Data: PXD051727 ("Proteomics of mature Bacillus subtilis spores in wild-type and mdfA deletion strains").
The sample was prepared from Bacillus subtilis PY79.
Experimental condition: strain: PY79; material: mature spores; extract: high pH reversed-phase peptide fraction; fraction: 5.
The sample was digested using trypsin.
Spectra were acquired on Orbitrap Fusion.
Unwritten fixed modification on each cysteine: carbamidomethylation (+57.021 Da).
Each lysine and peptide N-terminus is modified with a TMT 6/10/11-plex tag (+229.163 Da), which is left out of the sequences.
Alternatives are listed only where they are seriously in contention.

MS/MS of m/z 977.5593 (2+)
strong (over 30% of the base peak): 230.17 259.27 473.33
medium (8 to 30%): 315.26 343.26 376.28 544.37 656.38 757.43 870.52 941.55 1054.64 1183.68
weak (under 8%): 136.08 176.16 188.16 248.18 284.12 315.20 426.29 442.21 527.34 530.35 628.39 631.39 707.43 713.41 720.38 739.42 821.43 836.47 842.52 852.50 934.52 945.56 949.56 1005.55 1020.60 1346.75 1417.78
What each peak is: 473.33 is y2, 230.17 is cleaved tag, 941.55 is b7-CH4SO, 1183.68 is b9-CH4SO, 870.52 is b6-CH4SO, 315.26 is a1, 757.43 is b5-CH4SO, 376.28 is y1, 343.26 is b1, 544.37 is y3, 1054.64 is b8-CH4SO, 656.38 is b4-CH4SO, 1005.55 is b7, 707.43 is y4, 945.56 is p-CH4SO²⁺, 836.47 is y5, 821.43 is b5, 1346.75 is y10-NH3, 949.56 is y6, 934.52 is b6, 426.29 is b2-CH4SO, 1417.78 is b11-CH4SO, 1020.60 is y7, 527.34 is y3-NH3, 136.08 is imm. Y, 720.38 is b4
Ranked matches:
  LM[Oxidation]TETLALEYAPK: 90%
PTMs: oxidation on M2; Error: +7.3 ppm; Share of listed intensity explained: 66%; Backbone bonds with an ion: 10 of 12; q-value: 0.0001; Protein: Glucose 1-dehydrogenase (gdh, P12310); Position in protein: 167-179; Organism: Bacillus subtilis; Neutral mass: 1953.104 Da; Order not shown by the fragments: M2-E4